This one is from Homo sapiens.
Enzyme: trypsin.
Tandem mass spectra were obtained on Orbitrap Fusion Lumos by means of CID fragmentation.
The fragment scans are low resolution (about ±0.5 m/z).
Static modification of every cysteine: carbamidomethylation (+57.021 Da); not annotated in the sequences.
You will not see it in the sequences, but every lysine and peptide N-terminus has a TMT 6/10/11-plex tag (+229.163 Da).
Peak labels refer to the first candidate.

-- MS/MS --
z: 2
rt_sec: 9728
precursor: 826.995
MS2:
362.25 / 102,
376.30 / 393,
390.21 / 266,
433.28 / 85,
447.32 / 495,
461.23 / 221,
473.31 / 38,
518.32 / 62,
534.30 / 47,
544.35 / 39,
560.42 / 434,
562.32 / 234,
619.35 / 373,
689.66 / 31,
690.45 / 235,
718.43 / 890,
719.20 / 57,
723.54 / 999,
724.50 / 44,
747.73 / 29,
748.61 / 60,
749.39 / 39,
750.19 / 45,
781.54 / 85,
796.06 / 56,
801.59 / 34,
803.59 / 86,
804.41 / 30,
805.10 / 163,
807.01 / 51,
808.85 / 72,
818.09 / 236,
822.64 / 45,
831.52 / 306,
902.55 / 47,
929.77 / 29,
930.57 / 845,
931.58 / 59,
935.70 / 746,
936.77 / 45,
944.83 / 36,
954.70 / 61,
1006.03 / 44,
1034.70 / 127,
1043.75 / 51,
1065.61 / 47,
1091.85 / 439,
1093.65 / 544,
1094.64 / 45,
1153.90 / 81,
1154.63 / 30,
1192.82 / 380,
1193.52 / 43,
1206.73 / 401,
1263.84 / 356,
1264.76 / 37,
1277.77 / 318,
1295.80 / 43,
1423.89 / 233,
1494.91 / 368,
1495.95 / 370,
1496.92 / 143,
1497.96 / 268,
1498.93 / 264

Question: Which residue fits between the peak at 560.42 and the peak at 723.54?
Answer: The spacing of 163.12 matches tyrosine (Y), whose residue mass is 163.06.

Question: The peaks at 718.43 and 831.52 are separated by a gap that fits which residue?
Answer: Here the gap is 113.09, a match for leucine or isoleucine (L/I) with its residue mass of 113.08.

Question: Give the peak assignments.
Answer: 376.30 -> y1 | 447.32 -> y2 | 560.42 -> y3 | 723.54 -> y4 | 822.64 -> y5 | 935.70 -> y6 | 1034.70 -> y7 | 1091.85 -> y8 | 1192.82 -> y9 | 1263.84 -> y10 | 390.21 -> b1 | 461.23 -> b2 | 562.32 -> b3 | 619.35 -> b4 | 718.43 -> b5 | 831.52 -> b6 | 930.57 -> b7 | 1093.65 -> b8 | 1206.73 -> b9 | 1277.77 -> b10 | 544.35 -> b3-H2O | 362.25 -> a1 | 433.28 -> a2 | 534.30 -> a3 | 690.45 -> a5 | 803.59 -> a6 | 902.55 -> a7 | 1065.61 -> a8 | 818.09 -> p-H2O²⁺ | 724.50 -> y4+i | 931.58 -> b7+i | 936.77 -> y6+i | 1094.64 -> b8+i | 1264.76 -> y10+i

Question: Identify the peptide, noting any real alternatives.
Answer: CATGVLVYLAK [confident, 99%]

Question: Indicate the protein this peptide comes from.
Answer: Cell division cycle-associated protein 7 (CDCA7, Q9BWT1), residues 339 to 349.

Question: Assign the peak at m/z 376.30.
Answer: The ion y1 gives the peak at m/z 376.30; it corresponds to the last residue (K), charge 1+.

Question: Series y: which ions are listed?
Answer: y1, y2, y3, y4, y5, y6, y7, y8, y9 and y10.

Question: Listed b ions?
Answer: b1, b2, b3, b4, b5, b6, b7, b8, b9 and b10.